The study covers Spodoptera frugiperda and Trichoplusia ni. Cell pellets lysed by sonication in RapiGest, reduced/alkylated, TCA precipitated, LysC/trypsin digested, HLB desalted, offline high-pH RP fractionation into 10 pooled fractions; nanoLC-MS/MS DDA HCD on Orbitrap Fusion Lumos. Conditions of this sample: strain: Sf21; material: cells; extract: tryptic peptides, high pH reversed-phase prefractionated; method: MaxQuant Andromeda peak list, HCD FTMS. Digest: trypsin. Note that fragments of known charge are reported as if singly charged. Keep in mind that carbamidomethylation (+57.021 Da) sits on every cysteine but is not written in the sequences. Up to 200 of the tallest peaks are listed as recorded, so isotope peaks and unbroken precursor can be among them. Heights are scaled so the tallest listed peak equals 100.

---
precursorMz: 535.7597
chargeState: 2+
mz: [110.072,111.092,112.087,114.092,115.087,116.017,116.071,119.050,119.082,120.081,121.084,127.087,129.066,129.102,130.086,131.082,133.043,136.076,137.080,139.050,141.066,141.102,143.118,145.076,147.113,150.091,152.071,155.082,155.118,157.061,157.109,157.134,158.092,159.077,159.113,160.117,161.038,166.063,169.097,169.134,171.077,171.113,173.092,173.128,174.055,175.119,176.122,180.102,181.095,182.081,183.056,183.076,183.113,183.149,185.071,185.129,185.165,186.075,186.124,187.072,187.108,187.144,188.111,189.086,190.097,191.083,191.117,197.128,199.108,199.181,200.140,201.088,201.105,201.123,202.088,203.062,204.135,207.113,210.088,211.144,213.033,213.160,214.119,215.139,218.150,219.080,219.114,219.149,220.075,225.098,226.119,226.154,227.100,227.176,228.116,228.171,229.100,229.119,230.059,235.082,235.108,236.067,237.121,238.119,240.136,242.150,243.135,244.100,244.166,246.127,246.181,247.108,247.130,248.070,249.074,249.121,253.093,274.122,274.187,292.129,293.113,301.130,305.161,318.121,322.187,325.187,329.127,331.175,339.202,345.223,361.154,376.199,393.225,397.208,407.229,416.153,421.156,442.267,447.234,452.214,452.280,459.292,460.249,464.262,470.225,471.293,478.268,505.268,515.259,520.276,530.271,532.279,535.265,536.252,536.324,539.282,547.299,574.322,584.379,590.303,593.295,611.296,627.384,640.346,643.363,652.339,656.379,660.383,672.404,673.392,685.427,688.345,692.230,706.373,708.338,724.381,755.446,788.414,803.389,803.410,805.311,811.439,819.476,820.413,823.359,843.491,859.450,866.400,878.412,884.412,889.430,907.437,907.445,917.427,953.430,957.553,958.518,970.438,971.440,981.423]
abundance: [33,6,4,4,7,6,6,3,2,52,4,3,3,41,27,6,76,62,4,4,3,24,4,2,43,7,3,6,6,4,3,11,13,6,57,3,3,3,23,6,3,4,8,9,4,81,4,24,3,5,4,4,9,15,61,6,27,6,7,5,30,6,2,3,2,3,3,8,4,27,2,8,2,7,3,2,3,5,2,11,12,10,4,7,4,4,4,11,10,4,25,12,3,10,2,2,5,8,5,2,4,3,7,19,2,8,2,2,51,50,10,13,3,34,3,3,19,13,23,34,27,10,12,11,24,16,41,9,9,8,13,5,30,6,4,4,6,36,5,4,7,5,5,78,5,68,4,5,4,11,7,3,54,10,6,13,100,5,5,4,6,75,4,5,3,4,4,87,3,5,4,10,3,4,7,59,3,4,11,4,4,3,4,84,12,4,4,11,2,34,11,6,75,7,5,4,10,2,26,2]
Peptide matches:
  VSCLM(+15.99)AAFR 99%
Modifications: oxidation on M5 | Molecular formula: C45H75N13O13S2 | Calculated monoisotopic mass: 1069.5049 Da | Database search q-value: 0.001 | Precursor neutral mass: 1069.505 Da | Residues the ladder does not order: none
Fragment matches: 112.087 (immonium R-NH3); 120.081 (immonium F); 121.084 (immonium F 13C); 133.043 (immonium C(cam)); 157.109 (y1-H2O); 158.092 (y1-NH3); 159.113 (a2); 160.117 (a2 13C); 169.097 (b2-H2O); 175.119 (y1); 176.122 (y1 13C); 187.108 (b2); 188.111 (b2 13C); 305.161 (y2-NH3); 322.187 (y2); 329.127 (b3-H2O); 361.154 (SCL internal); 376.199 (y3-NH3); 393.225 (y3); 421.156 (CLM(+15.99) internal); 447.234 (y4-NH3); 464.262 (y4); 547.299 (y5-CH4SO); 611.296 (y5); 660.383 (y6-CH4SO); 724.381 (y6); 820.413 (y7-CH4SO); 884.412 (y7); 907.445 (y8-CH4SO); 953.430 (y8-H2O); 971.440 (y8)